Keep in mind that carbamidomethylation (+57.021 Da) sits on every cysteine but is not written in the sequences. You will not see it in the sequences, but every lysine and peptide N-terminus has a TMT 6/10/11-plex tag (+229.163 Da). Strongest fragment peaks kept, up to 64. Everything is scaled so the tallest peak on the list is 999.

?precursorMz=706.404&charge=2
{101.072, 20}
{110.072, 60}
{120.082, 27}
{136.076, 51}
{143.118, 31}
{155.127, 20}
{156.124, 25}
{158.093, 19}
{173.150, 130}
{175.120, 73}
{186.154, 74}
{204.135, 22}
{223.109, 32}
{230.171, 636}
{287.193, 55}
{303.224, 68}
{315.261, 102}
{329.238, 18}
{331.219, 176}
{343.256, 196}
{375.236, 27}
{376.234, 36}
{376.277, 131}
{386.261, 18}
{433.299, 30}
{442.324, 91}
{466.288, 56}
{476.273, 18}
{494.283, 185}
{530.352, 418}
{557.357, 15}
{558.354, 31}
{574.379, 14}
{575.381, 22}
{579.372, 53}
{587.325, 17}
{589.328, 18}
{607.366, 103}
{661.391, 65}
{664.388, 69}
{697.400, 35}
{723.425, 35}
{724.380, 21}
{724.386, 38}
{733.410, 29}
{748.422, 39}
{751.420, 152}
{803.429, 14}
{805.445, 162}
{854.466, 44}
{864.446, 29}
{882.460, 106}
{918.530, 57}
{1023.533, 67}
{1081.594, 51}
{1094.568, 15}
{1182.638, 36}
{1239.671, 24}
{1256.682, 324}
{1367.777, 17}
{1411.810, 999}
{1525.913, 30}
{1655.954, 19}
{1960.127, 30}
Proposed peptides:
1) TYIGSMPGK - very strong
Modified residues: only the fixed ones; Matched intensity: 67%; Cleavages seen: 8 of 8; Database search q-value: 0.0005
Ions assigned: {"Y immonium": 136.076, "tag ion": 230.171, "a1": 303.224, "b1": 331.219, "y1": 376.277, "y2": 433.299, "a2": 466.288, "b2-H2O": 476.273, "b2": 494.283, "y3": 530.352, "a3": 579.372, "b3": 607.366, "y4": 661.391, "b4": 664.388, "precursor-H2O++": 697.400, "a5": 723.425, "b5-H2O": 733.410, "y5": 748.422, "b5": 751.420, "y6": 805.445, "a6": 854.466, "b6-H2O": 864.446, "b6": 882.460, "y7": 918.530, "y8": 1081.594, "precursor": 1411.810}

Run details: The sample was taken from Cupriavidus necator H16. Sample conditions: strain: H16; material: cells. The proteins were cleaved with trypsin. MS/MS acquired on Q Exactive. Fragment peaks have been charge-reduced to 1+ wherever their charge could be determined.